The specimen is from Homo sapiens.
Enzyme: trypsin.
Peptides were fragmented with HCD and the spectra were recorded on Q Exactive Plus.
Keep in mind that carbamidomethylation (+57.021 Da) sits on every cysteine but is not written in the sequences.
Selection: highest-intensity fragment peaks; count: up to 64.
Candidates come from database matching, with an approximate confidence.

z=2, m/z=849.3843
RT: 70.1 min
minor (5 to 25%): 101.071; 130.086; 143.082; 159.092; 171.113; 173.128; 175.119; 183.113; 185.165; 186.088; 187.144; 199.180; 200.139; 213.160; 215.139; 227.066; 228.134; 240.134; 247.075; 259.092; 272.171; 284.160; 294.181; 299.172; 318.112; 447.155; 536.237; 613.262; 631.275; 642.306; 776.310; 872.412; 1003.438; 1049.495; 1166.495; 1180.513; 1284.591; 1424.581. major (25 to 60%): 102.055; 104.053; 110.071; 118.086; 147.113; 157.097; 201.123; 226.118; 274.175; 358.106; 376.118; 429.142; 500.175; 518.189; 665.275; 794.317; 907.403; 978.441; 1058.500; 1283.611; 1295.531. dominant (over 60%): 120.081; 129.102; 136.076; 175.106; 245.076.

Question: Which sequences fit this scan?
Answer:
1. EDMAALEKDYEEVGV, near certain

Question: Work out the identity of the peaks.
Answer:
ion	m/z
a1	102.06
imm M	104.05
y1	118.09
imm Y	136.08
internal AA	143.08
y2-H2O	157.10
y2	175.11
b2-H2O	227.07
b2	245.08
internal DM	247.08
internal EE	259.09
y3	274.18
internal DMA	318.11
b3-H2O	358.11
b3	376.12
b4-H2O	429.14
b4	447.16
b5-H2O	500.18
b5	518.19
internal EKDY	536.24
b6-H2O	613.26
b6	631.28
b9	1003.44
y9-H2O	1049.50
b10	1166.50
b11	1295.53
b12	1424.58

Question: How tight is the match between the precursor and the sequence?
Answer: Theoretical m/z 849.3824; mass error +2.3 ppm.

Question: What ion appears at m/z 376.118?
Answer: m/z: 376.118 | Ion: b3 | Description: the first 3 residues (EDM), charge 1+